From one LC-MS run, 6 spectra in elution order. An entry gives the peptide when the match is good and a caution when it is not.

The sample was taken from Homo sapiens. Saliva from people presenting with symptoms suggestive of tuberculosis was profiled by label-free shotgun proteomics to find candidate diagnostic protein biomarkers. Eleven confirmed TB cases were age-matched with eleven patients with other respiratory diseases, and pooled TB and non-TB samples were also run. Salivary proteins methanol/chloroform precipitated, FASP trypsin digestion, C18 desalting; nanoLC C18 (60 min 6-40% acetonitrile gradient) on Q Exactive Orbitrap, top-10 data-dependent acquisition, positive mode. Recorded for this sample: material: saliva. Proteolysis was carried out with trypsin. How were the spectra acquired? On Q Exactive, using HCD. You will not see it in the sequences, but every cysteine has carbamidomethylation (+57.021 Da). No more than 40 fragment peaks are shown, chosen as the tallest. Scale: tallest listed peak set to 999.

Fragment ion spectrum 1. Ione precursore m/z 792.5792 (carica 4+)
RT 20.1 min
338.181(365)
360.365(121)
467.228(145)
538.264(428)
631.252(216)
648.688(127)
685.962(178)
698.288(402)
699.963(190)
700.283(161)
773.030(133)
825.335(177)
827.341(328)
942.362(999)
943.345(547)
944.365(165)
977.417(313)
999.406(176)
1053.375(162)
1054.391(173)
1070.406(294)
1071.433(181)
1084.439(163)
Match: KEEEDQRN(deam)AAGHGSSGGGGGNTQDECAEYR
Estimated confidence: low
Alternative assignments: KEEEDQRNAAGHGSSGGGGGN(deam)TQDECAEYR (very low); KEEEDQ(deam)RNAAGHGSSGGGGGNTQDECAEYR (very low); KEEEDQRNAAGHGSSGGGGGNTQDECAEYR with an M+1 precursor (very low)
Either deamidation, or the instrument picked a heavier isotope.
Protein match: Serine protease inhibitor Kazal-type 5 (SPINK5, Q9NQ38)
Neutral mass: 3166.288 Da
Matched peaks under the best match: 942.362 -> y7+, 538.264 -> y4+, 698.288 -> y5+, 338.181 -> y2+, 827.341 -> y6+, 1070.406 -> y8+, 631.252 -> b5+, 699.963 -> b22+++, 1084.439 -> b9-NH3+, 1053.375 -> y8-NH3+, 700.283 -> y12++, 467.228 -> y3+

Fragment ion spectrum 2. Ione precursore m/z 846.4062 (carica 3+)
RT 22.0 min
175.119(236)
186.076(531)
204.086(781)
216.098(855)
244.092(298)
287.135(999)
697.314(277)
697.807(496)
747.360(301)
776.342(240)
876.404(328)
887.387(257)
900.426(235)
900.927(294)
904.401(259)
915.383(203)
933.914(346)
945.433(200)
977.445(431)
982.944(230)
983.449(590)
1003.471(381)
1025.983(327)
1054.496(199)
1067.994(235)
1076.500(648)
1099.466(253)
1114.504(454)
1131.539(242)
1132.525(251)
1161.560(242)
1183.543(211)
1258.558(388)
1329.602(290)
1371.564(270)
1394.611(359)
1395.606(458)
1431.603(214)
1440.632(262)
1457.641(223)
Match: SQAVTGGHTQIQAGSHTETVEQDR
Estimated confidence: high
Alternative assignments: nothing close
Mods: none
Protein match: Cornulin (CRNN, Q9UBG3)
Neutral mass: 2536.197 Da
Matched peaks: 287.135 -> b3+, 216.098 -> b2+, 1076.500 -> y20++, 1114.504 -> y9+, 977.445 -> y8+, 1258.558 -> y11+, 876.404 -> y7+, 1025.983 -> y19++, 747.360 -> y6+, 244.092 -> internal-QD, 900.927 -> y16++ M+1, 1329.602 -> y12+, 1440.632 -> y13-NH3+, 1161.560 -> y22++, 175.119 -> y1+, 900.426 -> y16++, 1067.994 -> y20-NH3++, 1457.641 -> y13+, 1183.543 -> y10-H2O+

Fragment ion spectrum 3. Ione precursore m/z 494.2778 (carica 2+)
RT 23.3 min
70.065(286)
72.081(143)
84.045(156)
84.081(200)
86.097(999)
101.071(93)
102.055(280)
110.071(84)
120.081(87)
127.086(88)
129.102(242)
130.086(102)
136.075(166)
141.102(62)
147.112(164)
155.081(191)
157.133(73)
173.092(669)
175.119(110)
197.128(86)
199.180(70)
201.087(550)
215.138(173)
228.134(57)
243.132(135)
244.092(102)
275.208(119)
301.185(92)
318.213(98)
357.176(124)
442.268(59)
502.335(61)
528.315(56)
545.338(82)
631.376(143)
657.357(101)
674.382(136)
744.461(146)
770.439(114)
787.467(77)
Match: AEIENIK(carb)K
Estimated confidence: fairly high
Alternative assignments: nothing close
Mods: carbamylation on K7
Protein match: Keratin, type II cytoskeletal 4 (KRT4, P19013)
Neutral mass: 986.541 Da
Matched peaks: 86.097 -> imm(L/I), 173.092 -> a2+, 201.087 -> b2+, 102.055 -> imm(E), 129.102 -> y1-H2O+, 84.081 -> imm(K-NH3), 215.138 -> internal-EI-CO, 147.112 -> y1+, 84.045 -> imm(E-H2O), 674.382 -> y5+, 243.132 -> internal-EI, 357.176 -> internal-IEN, 770.439 -> y6-NH3+, 244.092 -> internal-EN, 130.086 -> y1-NH3+, 657.357 -> y5-NH3+, 318.213 -> y2+, 301.185 -> y2-NH3+, 545.338 -> y4+, 787.467 -> y6+, 228.134 -> internal-NI, 528.315 -> y4-NH3+

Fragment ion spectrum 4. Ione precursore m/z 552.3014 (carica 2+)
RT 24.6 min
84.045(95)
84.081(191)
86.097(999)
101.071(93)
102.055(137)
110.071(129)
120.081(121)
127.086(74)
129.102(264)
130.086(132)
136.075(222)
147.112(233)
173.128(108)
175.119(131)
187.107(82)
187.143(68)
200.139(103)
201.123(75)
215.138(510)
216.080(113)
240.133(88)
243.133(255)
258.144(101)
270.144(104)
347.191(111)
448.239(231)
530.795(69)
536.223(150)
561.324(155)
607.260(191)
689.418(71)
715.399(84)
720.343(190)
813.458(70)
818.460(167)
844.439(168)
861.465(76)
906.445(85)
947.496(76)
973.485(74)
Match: LEEK(carb)LTAEK
Estimated confidence: low
Alternative assignments: (carb)-LEEKLTAEK (low)
Same sequence; the site is what is uncertain.
Neutral mass: 1102.588 Da
Matched peaks under the best match: 86.097 -> imm(L/I), 215.138 -> a2+, 129.102 -> y1-H2O+, 243.133 -> b2+, 147.112 -> y1+, 448.239 -> y4+, 84.081 -> imm(K-NH3), 844.439 -> y7-NH3+, 561.324 -> y5+, 102.055 -> imm(E), 130.086 -> y1-NH3+, 347.191 -> y3+, 258.144 -> y2-H2O+, 84.045 -> imm(E-H2O), 715.399 -> y6-NH3+, 861.465 -> y7+, 973.485 -> y8-NH3+

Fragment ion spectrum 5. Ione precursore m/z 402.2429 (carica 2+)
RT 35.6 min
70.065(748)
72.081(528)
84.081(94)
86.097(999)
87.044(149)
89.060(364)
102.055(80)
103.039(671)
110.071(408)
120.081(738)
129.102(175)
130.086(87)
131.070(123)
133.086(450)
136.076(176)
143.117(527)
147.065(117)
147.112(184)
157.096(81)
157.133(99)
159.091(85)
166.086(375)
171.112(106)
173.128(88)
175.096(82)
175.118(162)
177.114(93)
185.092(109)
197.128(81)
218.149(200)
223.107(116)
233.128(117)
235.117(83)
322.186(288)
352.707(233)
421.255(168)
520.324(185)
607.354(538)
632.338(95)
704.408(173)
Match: SPVVVFR
Estimated confidence: medium
Alternative assignments: nothing close
Neutral mass: 802.471 Da
Matched peaks: 70.065 -> imm(P), 120.081 -> imm(F), 72.081 -> imm(V), 322.186 -> y2+, 520.324 -> y4+, 421.255 -> y3+, 175.118 -> y1+, 185.092 -> b2+, 157.096 -> a2+

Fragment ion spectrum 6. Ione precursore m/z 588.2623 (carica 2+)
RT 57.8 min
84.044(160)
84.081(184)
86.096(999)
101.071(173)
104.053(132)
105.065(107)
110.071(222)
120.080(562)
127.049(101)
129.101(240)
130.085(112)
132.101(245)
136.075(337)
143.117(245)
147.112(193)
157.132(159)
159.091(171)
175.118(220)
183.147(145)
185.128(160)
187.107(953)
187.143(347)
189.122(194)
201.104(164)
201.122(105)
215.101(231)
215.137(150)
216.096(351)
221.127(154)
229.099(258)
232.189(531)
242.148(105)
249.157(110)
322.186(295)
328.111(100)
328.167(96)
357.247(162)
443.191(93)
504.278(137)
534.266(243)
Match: no confident match
Neutral mass: 1174.510 Da